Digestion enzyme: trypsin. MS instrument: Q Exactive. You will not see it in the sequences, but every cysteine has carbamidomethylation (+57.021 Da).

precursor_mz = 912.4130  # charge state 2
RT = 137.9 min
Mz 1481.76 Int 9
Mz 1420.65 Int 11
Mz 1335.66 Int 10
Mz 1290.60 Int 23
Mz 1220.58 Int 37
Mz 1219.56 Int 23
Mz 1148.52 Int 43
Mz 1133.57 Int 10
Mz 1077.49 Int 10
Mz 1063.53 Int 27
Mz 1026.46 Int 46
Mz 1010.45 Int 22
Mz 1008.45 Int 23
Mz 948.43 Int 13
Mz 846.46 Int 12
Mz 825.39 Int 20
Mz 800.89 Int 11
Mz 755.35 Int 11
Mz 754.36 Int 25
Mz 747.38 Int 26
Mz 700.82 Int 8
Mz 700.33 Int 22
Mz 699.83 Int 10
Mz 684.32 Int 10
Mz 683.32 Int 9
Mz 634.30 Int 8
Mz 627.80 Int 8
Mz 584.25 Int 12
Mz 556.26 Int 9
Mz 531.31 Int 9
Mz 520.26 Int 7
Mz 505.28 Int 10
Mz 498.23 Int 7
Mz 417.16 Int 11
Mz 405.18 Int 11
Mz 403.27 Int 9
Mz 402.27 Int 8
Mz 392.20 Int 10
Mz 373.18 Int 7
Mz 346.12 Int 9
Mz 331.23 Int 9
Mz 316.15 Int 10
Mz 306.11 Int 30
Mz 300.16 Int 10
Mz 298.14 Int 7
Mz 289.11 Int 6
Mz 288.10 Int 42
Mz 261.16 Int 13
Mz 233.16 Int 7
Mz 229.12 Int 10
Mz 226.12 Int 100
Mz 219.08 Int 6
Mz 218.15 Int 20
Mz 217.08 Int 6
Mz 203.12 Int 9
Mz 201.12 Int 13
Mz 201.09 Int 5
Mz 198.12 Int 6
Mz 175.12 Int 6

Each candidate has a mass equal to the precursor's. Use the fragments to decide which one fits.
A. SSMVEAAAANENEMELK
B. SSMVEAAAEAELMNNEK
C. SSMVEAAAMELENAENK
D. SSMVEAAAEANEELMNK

(D)
Matches (b and y ions) = 7 for A, 8 for B, 8 for C and 11 for D.

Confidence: 99%
Peak assignments:
y2 261.16
b3-H2O 288.10
b3 306.11
y3 392.20
b4 405.18
y4 505.28
y15++ 825.39
y8 948.43
y9 1077.49
y10 1148.52
y11 1219.56
y12 1290.60
Likely interfering peptide: DIAM[Oxidation]HVAASNPQFLSASEVSEEAIAK, charge 3, m/z 911.11; its peaks: y2 218.15, b2 229.12, b3 300.16, y3 331.23, y4 402.27, b5 584.25, b6 683.32, y7 747.38, b7 754.36, y8 846.46, b10 1026.46, y11 1133.57